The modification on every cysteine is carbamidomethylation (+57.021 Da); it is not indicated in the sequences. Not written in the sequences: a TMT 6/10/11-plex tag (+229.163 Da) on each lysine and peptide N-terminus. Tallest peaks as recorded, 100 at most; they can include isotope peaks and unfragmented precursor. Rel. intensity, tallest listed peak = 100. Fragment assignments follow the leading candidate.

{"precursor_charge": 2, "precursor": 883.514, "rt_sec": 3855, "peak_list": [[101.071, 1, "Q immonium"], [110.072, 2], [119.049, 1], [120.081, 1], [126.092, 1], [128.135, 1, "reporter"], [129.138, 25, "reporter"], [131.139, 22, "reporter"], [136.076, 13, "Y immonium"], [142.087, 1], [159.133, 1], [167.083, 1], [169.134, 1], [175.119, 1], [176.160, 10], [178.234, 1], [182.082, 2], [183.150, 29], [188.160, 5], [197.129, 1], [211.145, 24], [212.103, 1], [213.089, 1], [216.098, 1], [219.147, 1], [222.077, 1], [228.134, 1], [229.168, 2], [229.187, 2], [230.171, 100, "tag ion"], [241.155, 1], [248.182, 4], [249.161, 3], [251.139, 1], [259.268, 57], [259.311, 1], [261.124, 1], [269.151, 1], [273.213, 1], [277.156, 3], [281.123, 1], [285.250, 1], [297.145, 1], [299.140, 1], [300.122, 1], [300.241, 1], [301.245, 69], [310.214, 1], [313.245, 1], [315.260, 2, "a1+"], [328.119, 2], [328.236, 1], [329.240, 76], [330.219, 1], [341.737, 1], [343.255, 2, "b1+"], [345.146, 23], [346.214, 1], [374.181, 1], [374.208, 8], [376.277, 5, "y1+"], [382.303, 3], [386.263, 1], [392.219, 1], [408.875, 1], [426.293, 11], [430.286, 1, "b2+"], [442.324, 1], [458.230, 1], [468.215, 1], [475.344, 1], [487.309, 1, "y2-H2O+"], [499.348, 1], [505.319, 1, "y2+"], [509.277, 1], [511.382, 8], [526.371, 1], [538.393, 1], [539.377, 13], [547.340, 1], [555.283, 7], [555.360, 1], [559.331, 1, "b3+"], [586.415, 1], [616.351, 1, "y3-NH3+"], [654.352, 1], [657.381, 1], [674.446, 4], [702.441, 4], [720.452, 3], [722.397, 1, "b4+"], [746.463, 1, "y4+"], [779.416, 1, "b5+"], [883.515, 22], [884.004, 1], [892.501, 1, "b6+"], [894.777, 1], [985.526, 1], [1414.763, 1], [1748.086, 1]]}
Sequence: LSEYGLQLQEK (prob. 60%) / other (prob. 40%)

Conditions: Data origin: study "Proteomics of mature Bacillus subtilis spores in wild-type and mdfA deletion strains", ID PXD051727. Species: Bacillus subtilis PY79. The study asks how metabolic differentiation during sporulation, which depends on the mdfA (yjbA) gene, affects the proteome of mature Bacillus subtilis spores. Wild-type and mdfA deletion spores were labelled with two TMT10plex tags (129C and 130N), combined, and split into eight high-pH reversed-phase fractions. Experimental condition: strain: PY79; material: mature spores; extract: high pH reversed-phase peptide fraction; fraction: 4. The digest was prepared with trypsin. MS used: Orbitrap Fusion.